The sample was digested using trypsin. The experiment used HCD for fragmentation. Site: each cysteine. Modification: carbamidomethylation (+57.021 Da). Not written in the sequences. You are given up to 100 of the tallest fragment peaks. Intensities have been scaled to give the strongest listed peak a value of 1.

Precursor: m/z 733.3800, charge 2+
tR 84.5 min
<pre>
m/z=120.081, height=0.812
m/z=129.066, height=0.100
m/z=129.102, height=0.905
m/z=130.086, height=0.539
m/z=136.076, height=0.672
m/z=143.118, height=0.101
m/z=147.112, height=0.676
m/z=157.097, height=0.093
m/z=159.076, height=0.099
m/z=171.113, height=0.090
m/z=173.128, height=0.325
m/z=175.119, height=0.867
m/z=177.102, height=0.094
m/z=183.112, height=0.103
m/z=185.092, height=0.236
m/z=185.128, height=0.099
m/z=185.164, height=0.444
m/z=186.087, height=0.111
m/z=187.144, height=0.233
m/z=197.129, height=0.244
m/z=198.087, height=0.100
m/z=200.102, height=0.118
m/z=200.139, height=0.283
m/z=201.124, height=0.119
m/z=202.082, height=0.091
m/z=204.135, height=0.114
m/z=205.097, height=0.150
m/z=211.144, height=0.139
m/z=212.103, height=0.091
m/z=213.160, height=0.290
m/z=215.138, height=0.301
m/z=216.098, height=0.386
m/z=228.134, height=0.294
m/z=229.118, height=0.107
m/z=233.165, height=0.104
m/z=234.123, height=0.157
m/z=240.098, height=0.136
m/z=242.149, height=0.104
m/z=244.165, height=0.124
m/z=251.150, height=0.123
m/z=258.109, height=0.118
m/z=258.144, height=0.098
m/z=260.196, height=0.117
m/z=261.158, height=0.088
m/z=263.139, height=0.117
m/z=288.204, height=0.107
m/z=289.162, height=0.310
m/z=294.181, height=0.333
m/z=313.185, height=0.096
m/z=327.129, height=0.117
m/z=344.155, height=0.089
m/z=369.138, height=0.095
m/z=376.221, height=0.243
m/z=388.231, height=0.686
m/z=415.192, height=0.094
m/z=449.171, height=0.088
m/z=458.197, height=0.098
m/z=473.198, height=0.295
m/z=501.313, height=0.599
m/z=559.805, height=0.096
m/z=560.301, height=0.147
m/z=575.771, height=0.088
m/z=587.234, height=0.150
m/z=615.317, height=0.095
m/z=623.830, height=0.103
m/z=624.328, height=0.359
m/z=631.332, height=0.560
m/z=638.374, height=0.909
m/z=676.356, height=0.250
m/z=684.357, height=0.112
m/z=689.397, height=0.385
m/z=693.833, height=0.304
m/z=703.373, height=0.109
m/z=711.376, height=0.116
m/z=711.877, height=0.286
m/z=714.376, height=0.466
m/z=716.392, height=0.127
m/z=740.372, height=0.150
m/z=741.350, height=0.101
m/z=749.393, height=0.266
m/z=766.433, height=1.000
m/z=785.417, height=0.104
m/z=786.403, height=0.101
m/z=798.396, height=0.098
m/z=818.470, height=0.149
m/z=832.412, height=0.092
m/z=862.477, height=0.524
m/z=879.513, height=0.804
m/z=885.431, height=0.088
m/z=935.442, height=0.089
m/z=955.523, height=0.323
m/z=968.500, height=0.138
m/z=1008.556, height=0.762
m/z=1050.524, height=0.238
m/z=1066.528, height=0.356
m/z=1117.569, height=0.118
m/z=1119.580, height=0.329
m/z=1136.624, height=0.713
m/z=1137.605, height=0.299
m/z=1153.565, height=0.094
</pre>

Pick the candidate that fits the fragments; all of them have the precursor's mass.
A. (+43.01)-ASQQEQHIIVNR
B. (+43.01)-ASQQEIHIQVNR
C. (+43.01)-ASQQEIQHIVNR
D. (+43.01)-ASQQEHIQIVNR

Option C: (+43.01)-ASQQEIQHIVNR. Ion matches (b and y): 11 for A, 11 for B, 13 for C and 11 for D.

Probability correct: 0.90
Matched peaks:
* 175.12 = y1
* 202.08 = b2
* 289.16 = y2
* 344.16 = int. SQQ
* 388.23 = y3
* 458.20 = b4
* 473.20 = int. SQQE
* 501.31 = y4
* 559.81 = y9-H2O^2+
* 560.30 = y9-NH3^2+
* 587.23 = b5
* 623.83 = y10-H2O^2+
* 624.33 = y10-NH3^2+
* 638.37 = y5
* 676.36 = y11^2+
* 766.43 = y6
* 862.48 = y7-NH3
* 879.51 = y7
* 1008.56 = y8
* 1119.58 = y9-NH3
* 1136.62 = y9